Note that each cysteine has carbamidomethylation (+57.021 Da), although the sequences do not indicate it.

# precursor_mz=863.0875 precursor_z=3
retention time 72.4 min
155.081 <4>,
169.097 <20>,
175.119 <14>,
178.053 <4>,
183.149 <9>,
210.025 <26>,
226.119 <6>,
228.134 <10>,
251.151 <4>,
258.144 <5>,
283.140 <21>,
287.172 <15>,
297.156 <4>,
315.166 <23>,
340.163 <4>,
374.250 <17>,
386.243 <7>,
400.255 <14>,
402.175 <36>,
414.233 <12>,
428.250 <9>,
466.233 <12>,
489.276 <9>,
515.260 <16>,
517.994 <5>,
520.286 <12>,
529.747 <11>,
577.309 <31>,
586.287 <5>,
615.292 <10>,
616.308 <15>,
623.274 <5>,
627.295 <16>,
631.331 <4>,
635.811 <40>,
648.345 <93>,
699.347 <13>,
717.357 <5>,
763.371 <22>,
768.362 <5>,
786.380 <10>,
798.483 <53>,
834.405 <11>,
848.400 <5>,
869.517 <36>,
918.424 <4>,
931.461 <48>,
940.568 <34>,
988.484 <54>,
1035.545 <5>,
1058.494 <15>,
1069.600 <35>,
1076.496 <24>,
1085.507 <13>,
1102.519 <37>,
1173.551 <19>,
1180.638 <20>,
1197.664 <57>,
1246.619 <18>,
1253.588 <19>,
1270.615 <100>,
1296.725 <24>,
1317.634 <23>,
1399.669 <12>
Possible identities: {"TYHLTTSNTGLGAPANGPADAGPFTR": "99%"}
Mods: none
Elemental formula: C112H171N33O38
Mass error: -2.2 ppm
Bond coverage: 18 of 25
From protein: chitinase (LOC106565309, A0A1S3LA77)
Residues: 271-296
Protein's organism: Salmo salar
Observed mass: 2586.241 Da
Residues the ladder does not order: T1-H3, S7-N8, T9-G10, L11-G12, P23-T25
Assignments:
- internal GP, 155.08
- internal AP, 169.10
- y1, 175.12
- internal GAP, 226.12
- internal GLG, 228.13
- internal HL, 251.15
- internal PAN, 283.14
- internal GAPA, 297.16
- internal PANG, 340.16
- b3, 402.18
- y9(2+), 466.23
- b4, 515.26
- y4, 520.29
- b10-H2O(2+), 529.75
- y5, 577.31
- b11-H2O(2+), 586.29
- b12-NH3(2+), 615.29
- b5, 616.31
- y13-NH3(2+), 627.30
- y13(2+), 635.81
- y6, 648.35
- b6-H2O, 699.35
- b6, 717.36
- y7, 763.37
- b7-H2O, 786.38
- y8, 834.41
- b8, 918.42
- y9, 931.46
- y10, 988.48
- b10-H2O, 1058.49
- b10, 1076.50
- y11-NH3, 1085.51
- y11, 1102.52
- y12, 1173.55
- b12, 1246.62
- y13-NH3, 1253.59
- y13, 1270.62
- b13, 1317.63
Probable second peptide in the scan: IGSGLVQEAAPLVDKAR, 2+, precursor 862.49. Ions: b3 258.14, b4 315.17, y3 374.25, b5 428.25, y4 489.28, y7 798.48, y8 869.52, y10 1069.60, y12 1296.73

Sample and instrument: Material from Salmo salar was analysed. Experimental condition: material: blood plasma. The digest was prepared with trypsin. Source instrument: Q Exactive.